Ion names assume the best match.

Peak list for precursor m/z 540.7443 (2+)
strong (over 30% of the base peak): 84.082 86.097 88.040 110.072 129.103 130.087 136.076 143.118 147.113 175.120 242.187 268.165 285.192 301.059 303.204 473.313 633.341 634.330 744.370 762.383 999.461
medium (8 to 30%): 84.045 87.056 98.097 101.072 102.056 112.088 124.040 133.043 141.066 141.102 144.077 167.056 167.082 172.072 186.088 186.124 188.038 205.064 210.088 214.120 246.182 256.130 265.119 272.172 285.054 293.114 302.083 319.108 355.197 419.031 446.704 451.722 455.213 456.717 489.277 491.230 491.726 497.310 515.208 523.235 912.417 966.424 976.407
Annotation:
147.113 → y1
246.182 → y2
303.204 → y3
473.313 → y5
633.341 → y6
762.383 → y7
455.213 → y8++
172.072 → b2
319.108 → b3
129.103 → y1-H2O
130.087 → y1-NH3
285.192 → y3-H2O
744.370 → y7-H2O
446.704 → y8-NH3++
302.083 → b3-NH3
87.056 → a1
144.077 → a2
84.045 → immonium E-H2O
84.082 → immonium K-NH3
86.097 → immonium L/I
102.056 → immonium E
133.043 → immonium C(cam)
Top candidate: NGM[Oxidation]EC[Carbamidomethyl]GIGVK (0.99)
Mods: oxidation on M3 and carbamidomethylation on C5
Monoisotopic mass: 1079.4740 Da
Error: +0.1 ppm
Share of listed intensity explained: 47%
Cleavages seen: 7 of 9
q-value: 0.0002
Measured neutral mass: 1079.474 Da

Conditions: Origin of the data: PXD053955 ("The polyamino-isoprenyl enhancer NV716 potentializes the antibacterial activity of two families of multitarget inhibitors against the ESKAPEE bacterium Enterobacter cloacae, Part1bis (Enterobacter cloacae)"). Derived from Enterobacter cloacae. Sample conditions: strain: ATCC 23355; material: cell lysate; extract: streptavidin enrichment of click-labelled proteins. enzyme=trypsin. Mass spectrometer used: Q Exactive Plus. Processing: isotope clusters collapsed and converted to charge 1; other peaks left as measured.